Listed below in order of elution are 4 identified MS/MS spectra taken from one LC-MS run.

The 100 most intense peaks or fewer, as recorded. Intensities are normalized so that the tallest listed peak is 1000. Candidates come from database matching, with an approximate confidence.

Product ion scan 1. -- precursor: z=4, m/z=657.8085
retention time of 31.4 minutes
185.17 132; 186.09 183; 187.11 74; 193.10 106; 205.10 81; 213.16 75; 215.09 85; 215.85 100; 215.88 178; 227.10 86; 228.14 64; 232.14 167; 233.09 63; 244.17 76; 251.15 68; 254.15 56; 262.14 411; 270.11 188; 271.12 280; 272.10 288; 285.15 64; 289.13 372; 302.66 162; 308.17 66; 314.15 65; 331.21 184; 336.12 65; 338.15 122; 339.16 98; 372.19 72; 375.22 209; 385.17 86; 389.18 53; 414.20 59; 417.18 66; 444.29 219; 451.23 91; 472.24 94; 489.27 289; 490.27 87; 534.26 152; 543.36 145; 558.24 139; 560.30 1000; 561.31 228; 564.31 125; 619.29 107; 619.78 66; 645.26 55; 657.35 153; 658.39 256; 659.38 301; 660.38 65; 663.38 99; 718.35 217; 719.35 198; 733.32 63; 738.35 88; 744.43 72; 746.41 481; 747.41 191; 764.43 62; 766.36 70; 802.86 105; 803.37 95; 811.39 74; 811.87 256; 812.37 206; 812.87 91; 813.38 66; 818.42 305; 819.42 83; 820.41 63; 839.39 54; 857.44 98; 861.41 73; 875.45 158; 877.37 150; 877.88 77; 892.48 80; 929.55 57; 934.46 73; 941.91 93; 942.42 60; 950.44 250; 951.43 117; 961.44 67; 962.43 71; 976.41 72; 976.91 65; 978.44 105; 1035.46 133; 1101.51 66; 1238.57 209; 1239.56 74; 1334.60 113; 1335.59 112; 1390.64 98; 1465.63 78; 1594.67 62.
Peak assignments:
* 186.09 = internal-AN
* 187.11 = internal-SV
* 227.10 = internal-PE
* 228.14 = internal-NI
* 251.15 = internal-LH
* 262.14 = y2+
* 270.11 = internal-PGD
* 271.12 = b2-H2O+
* 272.10 = b2-NH3+
* 285.15 = internal-VAN
* 289.13 = b2+
* 372.19 = internal-SVAN
* 375.22 = y3+
* 385.17 = internal-PETG
* 414.20 = internal-ANID
* 417.18 = internal-PGDF
* 472.24 = y4-NH3+
* 489.27 = y4+
* 490.27 = y4+ M+1
* 558.24 = b5+
* 560.30 = y5+
* 561.31 = y5+ M+1
* 619.78 = b11++
* 645.26 = internal-PETGME
* 746.41 = y7+
* 747.41 = y7+ M+1
* 802.86 = b15-H2O++
* 803.37 = b15-H2O++ M+1
* 811.87 = b15++
* 812.37 = b15++ M+1
* 812.87 = b15++ M+2
* 813.38 = b15++ M+3
* 857.44 = y8-H2O+
* 875.45 = y8+
* 877.37 = b16++
* 941.91 = b17++
* 976.41 = b18-H2O++
* 976.91 = b18-H2O++ M+1
* 1101.51 = b10+
* 1238.57 = b11+
* 1335.59 = b12+
* 1390.64 = y13+
Suggested sequence: C[+57.0215]KPGDFGPELHPETGMESVANIDK (99%)
Molecular formula: C112H174N30O39S2; Monoisotopic mass: 2627.1996 Da; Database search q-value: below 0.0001; Measured neutral mass: 2627.205 Da; Residues whose order the peaks leave open: C1-K2, P3-D5, F6-L10, E13-G15, S18-V19, D23-K24
Another precursor seems to contribute: EAHILVTATGC[+57.0215]C[+57.0215]DVIVGR, 3+, precursor 657.67. Ions: y2+ 232.14, y3+ 331.21, b3+ 338.15, y4+ 444.29, b4+ 451.23, y5+ 543.36, b5+ 564.31, y6+ 658.39, b6+ 663.38, b7+ 764.43, y7+ 818.42, y8+ 978.44, y9+ 1035.46

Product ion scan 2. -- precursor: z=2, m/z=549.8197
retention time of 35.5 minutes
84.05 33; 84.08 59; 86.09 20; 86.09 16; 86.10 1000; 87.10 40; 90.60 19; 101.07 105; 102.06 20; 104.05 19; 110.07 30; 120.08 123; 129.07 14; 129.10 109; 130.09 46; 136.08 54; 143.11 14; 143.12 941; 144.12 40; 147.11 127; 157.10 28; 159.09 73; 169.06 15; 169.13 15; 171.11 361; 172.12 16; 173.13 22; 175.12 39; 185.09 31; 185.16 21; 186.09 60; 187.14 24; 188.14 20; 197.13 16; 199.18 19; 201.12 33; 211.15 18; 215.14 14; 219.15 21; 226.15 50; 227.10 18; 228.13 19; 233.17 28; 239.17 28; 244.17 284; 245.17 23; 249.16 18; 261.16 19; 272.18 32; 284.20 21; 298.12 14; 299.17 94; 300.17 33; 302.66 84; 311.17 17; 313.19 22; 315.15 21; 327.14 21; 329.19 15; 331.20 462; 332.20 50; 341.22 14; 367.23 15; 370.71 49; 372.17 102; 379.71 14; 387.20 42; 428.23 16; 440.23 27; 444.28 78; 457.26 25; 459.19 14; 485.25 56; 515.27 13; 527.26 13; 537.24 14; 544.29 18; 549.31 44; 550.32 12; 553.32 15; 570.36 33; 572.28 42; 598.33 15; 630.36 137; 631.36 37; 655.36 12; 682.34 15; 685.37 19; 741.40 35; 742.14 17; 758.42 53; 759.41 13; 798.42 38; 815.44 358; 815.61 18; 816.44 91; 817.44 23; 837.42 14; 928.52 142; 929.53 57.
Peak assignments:
* 84.05 = imm Q-NH3
* 84.08 = imm K-NH3
* 86.10 = imm L/I
* 87.10 = imm L/I M+1
* 101.07 = imm Q
* 129.10 = y1-H2O+
* 130.09 = y1-NH3+
* 143.12 = a2+
* 144.12 = a2+ M+1
* 147.11 = y1+
* 157.10 = internal-SP-CO
* 159.09 = imm W
* 171.11 = b2+
* 172.12 = b2+ M+1
* 173.13 = internal-IS-CO
* 185.09 = internal-SP
* 186.09 = internal-GQ
* 201.12 = internal-IS
* 226.15 = y2-H2O+
* 244.17 = y2+
* 245.17 = y2+ M+1
* 272.18 = internal-WI-CO
* 284.20 = b3+
* 299.17 = internal-LGQ
* 300.17 = internal-WI
* 313.19 = y3-H2O+
* 315.15 = internal-QW
* 331.20 = y3+
* 332.20 = y3+ M+1
* 341.22 = b4+
* 370.71 = y6-H2O++
* 372.17 = internal-GQW
* 379.71 = y6++
* 387.20 = internal-WIS
* 428.23 = internal-QWI
* 444.28 = y4+
* 485.25 = internal-LGQW
* 630.36 = y5+
* 631.36 = y5+ M+1
* 655.36 = b6+
* 741.40 = y6-NH3+
* 758.42 = y6+
* 798.42 = y7-NH3+
* 815.44 = y7+
* 816.44 = y7+ M+1
* 817.44 = y7+ M+2
* 928.52 = y8+
* 929.53 = y8+ M+1
Suggested sequence: GILGQWISPK (99%)
Molecular formula: C52H83N13O13; Monoisotopic mass: 1097.6233 Da; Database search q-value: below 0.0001; Measured neutral mass: 1097.625 Da; Residues whose order the peaks leave open: G1-I2

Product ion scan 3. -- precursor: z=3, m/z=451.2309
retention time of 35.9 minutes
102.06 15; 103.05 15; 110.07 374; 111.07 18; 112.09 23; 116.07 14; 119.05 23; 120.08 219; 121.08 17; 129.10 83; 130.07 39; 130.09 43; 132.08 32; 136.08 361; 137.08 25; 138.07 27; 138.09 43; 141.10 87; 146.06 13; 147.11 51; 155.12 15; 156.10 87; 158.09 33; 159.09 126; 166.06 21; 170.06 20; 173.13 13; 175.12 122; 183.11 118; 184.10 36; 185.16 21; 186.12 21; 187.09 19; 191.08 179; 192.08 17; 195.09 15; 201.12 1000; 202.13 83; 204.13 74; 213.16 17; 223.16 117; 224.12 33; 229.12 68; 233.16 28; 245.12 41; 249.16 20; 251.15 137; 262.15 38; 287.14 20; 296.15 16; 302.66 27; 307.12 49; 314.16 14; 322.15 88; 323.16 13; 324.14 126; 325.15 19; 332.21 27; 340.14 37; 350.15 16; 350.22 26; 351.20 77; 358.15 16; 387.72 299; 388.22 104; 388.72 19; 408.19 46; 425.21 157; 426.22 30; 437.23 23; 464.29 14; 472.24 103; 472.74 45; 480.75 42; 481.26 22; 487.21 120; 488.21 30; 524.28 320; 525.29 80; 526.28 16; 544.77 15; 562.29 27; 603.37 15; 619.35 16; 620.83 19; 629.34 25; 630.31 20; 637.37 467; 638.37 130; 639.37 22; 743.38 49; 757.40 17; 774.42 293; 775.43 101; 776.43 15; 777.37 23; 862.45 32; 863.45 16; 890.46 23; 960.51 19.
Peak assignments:
* 110.07 = imm H
* 111.07 = imm H M+1
* 112.09 = imm R-NH3
* 136.08 = imm Y
* 137.08 = imm Y M+1
* 158.09 = y1-NH3+
* 159.09 = imm W
* 175.12 = y1+
* 185.16 = internal-LV-CO
* 201.12 = a2+
* 202.13 = a2+ M+1
* 213.16 = internal-LV
* 223.16 = internal-HL-CO
* 229.12 = b2+
* 245.12 = y2-NH3+
* 251.15 = internal-HL
* 262.15 = y2+
* 296.15 = internal-WH-CO
* 322.15 = internal-YW-CO
* 323.16 = internal-YW-CO M+1
* 324.14 = internal-WH
* 325.15 = internal-WH M+1
* 350.15 = internal-YW
* 350.22 = internal-HLV
* 387.72 = y6++
* 388.22 = y6++ M+1
* 388.72 = y6++ M+2
* 408.19 = y3-NH3+
* 425.21 = y3+
* 426.22 = y3+ M+1
* 437.23 = internal-WHL
* 472.24 = y7-NH3++
* 472.74 = y7-NH3++ M+1
* 480.75 = y7++
* 487.21 = internal-YWH
* 488.21 = internal-YWH M+1
* 524.28 = y4+
* 525.29 = y4+ M+1
* 526.28 = y4+ M+2
* 562.29 = y8++
* 619.35 = y5-H2O+
* 637.37 = y5+
* 638.37 = y5+ M+1
* 639.37 = y5+ M+2
* 757.40 = y6-NH3+
* 774.42 = y6+
* 775.43 = y6+ M+1
* 776.43 = y6+ M+2
* 960.51 = y7+
Suggested sequence: DLYWHLVYSR (99%)
Molecular formula: C65H90N16O16; Monoisotopic mass: 1350.6721 Da; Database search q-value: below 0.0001; Measured neutral mass: 1350.671 Da; Residues whose order the peaks leave open: D1-L2

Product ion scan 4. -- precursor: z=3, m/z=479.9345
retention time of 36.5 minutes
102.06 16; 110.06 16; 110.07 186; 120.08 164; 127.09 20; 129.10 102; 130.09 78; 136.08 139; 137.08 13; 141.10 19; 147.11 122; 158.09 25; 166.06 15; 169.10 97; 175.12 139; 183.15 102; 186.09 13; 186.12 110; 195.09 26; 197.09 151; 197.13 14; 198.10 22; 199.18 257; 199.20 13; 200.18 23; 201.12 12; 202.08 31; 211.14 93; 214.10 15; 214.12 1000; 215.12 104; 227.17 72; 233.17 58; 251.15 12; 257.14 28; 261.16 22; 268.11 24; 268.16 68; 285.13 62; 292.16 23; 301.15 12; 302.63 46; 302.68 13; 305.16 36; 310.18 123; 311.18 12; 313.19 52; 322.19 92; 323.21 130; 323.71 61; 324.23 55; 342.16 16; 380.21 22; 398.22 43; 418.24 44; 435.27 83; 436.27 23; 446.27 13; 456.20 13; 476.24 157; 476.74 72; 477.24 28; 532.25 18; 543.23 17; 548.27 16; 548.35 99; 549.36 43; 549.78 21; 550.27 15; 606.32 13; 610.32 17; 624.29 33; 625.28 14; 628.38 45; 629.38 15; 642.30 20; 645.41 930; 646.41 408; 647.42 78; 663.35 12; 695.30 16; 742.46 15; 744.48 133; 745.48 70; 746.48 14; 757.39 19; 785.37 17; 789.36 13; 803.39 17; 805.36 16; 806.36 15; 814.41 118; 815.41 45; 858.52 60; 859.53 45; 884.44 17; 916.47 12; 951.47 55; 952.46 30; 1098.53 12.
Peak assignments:
* 110.07 = imm H
* 120.08 = imm F
* 129.10 = y1-H2O+
* 130.09 = y1-NH3+
* 136.08 = imm Y
* 137.08 = imm Y M+1
* 147.11 = y1+
* 199.18 = a2+
* 200.18 = a2+ M+1
* 227.17 = b2+
* 292.16 = y2-H2O+
* 301.15 = internal-NSV
* 310.18 = y2+
* 311.18 = y2+ M+1
* 342.16 = internal-FHG
* 398.22 = internal-LFH
* 456.20 = internal-HGFN
* 476.24 = y8++
* 476.74 = y8++ M+1
* 477.24 = y8++ M+2
* 549.78 = y9++
* 606.32 = y10++
* 610.32 = y5+
* 757.39 = y6+
* 814.41 = y7+
* 815.41 = y7+ M+1
* 951.47 = y8+
* 952.46 = y8+ M+1
* 1098.53 = y9+
Suggested sequence: LLLFHGFNSVYK (99%)
Molecular formula: C71H104N16O16; Monoisotopic mass: 1436.7816 Da; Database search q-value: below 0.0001; Measured neutral mass: 1436.782 Da; Residues whose order the peaks leave open: N8-V10
Another precursor seems to contribute: VNVPILFR, 2+, precursor 479.30. Ions: y1+ 175.12, b2+ 214.12, b3+ 313.19, y2+ 322.19, y3+ 435.27, y4+ 548.35, y5+ 645.41, y6+ 744.48, y7+ 858.52

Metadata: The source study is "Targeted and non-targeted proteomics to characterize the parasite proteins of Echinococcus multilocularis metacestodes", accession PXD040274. Sample from Echinococcus multilocularis. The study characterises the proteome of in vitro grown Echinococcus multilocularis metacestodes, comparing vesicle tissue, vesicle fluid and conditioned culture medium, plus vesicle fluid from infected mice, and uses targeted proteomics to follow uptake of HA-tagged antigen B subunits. Conditions of this sample: material: metacestode vesicle tissue; method: nanoLC C18, Q Exactive, data-dependent label-free. Cleaved with trypsin. Fragmentation method: HCD.